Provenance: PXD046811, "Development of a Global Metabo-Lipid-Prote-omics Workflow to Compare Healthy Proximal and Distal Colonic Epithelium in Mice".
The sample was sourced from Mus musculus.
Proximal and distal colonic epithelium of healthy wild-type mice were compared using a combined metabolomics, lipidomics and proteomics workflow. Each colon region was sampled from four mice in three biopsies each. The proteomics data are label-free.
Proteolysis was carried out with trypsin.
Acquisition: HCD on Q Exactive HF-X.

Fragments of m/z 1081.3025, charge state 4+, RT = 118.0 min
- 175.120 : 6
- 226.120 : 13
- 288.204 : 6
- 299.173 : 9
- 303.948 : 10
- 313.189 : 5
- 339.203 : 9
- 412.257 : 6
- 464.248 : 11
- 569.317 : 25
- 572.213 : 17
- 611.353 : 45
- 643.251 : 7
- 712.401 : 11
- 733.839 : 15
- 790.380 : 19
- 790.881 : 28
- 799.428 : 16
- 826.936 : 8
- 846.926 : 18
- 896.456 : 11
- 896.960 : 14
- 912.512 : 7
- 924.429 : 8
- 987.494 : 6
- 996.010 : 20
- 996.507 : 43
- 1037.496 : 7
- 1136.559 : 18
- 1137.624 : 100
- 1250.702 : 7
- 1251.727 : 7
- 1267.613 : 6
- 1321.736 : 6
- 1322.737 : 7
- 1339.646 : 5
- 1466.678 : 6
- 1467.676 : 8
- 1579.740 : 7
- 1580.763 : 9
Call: RAALPSHVVTMLDNFPTNLHPMSQLSAAITALNSESNFAR
Confidence: 0.60
Matched peaks: 896.96 y17²⁺ | 924.43 y8 | 826.94 b15²⁺ | 1037.50 y9 | 175.12 y1